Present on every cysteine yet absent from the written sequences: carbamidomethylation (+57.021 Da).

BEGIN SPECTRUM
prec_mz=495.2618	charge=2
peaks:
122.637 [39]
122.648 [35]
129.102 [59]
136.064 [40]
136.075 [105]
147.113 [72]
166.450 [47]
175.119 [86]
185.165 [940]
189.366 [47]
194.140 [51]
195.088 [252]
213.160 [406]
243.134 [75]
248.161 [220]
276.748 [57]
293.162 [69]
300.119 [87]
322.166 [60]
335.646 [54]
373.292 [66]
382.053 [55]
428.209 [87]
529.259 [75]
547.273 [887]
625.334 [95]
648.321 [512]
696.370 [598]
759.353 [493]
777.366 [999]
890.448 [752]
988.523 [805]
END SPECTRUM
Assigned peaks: 129.102 y1-H2O, 147.113 y1, 185.165 a2, 213.160 b2, 243.134 int. LE, 248.161 y2, 300.119 int. PSD, 529.259 y5-H2O, 547.273 y5, 648.321 y6, 759.353 y7-H2O, 777.366 y7, 890.448 y8
Proposed peptides:
  VLETPSDTK 99%
Calculated monoisotopic mass: 988.5077 Da
Explained intensity: 68%
Backbone bonds with an ion: 6 of 8
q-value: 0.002
Protein's organism: Trichoplusia ni
Measured neutral mass: 988.509 Da
Order taken from the database: P5-D7

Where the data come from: The study's record names Spodoptera frugiperda and Trichoplusia ni. Sample conditions: strain: High Five; material: cells; extract: tryptic peptides, high pH reversed-phase prefractionated; method: MaxQuant Andromeda peak list, HCD FTMS. The protein sample was treated with trypsin for digestion. Fragment peaks have been charge-reduced to 1+ wherever their charge could be determined.